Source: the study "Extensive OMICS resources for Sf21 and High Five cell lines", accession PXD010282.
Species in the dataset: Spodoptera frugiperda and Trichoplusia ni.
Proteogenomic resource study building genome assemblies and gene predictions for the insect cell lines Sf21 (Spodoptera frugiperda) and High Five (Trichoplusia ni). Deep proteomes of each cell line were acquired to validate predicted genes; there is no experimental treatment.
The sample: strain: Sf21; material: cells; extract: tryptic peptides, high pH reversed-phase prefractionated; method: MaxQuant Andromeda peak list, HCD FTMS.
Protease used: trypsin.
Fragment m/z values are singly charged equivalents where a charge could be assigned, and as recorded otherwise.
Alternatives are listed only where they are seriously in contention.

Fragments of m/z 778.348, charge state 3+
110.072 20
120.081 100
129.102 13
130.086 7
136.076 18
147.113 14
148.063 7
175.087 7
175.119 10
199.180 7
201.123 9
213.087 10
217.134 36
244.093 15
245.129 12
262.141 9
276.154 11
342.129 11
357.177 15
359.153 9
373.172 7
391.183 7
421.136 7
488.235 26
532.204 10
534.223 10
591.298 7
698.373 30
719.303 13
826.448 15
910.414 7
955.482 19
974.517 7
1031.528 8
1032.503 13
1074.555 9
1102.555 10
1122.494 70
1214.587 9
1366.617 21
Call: ASM[Oxidation]DLANFTPFPDEW[Trp->Kynurenin]TVEDK
Posterior probability: 85%
Also possible: none of these (confidence 15%)
PTMs: oxidation on M3 and oxidation to kynurenine on W15 | Explained intensity: 59% | Cleavages seen: 10 of 19 | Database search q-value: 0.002 | Observed mass: 2332.022 Da
What each peak is:
m/z 147.11: y(1)+
m/z 262.14: y(2)+
m/z 391.18: y(3)+
m/z 591.30: y(5)+
m/z 910.41: y(7)+
m/z 1122.49: y(9)+
m/z 1366.62: y(11)+
m/z 421.14: b(4)+
m/z 534.22: b(5)+
m/z 719.30: b(7)+
m/z 129.10: y(1)-H2O+
m/z 130.09: y(1)-NH3+
m/z 373.17: y(3)-H2O+
m/z 201.12: internal TV
m/z 213.09: internal PD
m/z 217.13: internal PF-CO
m/z 245.13: internal PF
m/z 342.13: internal PDE
m/z 532.20: internal PDEW[Trp->Kynurenin]
m/z 120.08: F immonium